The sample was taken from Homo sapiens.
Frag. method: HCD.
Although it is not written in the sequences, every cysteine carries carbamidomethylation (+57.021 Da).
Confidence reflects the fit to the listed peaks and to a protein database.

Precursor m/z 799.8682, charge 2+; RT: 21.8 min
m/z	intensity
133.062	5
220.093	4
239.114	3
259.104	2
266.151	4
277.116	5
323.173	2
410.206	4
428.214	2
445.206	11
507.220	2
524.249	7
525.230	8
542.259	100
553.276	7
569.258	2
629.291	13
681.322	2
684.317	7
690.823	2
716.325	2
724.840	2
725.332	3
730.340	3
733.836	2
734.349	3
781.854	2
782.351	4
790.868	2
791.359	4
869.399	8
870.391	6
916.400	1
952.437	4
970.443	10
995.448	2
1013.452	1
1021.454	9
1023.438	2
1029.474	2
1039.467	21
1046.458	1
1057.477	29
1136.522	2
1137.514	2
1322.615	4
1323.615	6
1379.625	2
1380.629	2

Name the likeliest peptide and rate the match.
#1 THTNVMNATSPPAGSN, 0.99

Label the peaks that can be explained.
y(1) +N 133.062
y(2) +S 220.093
y(3) +G 277.116
y(5) +PA 445.206
y(6) +P 542.259
y(7) +S 629.291
y(8) +T 730.340
y(11) +MNA 1046.458
b(2) +TH 239.114
b(5) +TNV 553.276
b(6) +M 684.317
b(8) +NA 869.399
b(9) +T 970.443
b(10) +S 1057.477
b(13) +PPA 1322.615
b(15)^2 +GS 733.836
y(3)-H2O 259.104
y(6)-H2O 524.249
y(6)-NH3 525.230
b(9)-H2O 952.437
b(10)-H2O 1039.467
b(11)-H2O 1136.522
b(11)-NH3 1137.514
b(11)-NH3^2 569.258
b(14)-H2O^2 681.322
b(15)-H2O^2 724.840
b(15)-NH3^2 725.332
prec-H2O^2 790.868
prec-NH3^2 791.359
PPA internal 266.151
PPAG internal 323.173
PPAGS internal 410.206
b(13) 13C 1323.615

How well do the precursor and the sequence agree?
Theoretical m/z 799.8650; mass error +4.0 ppm.

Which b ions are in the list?
b2, b5, b6, b8, b9, b10, b13 and b15.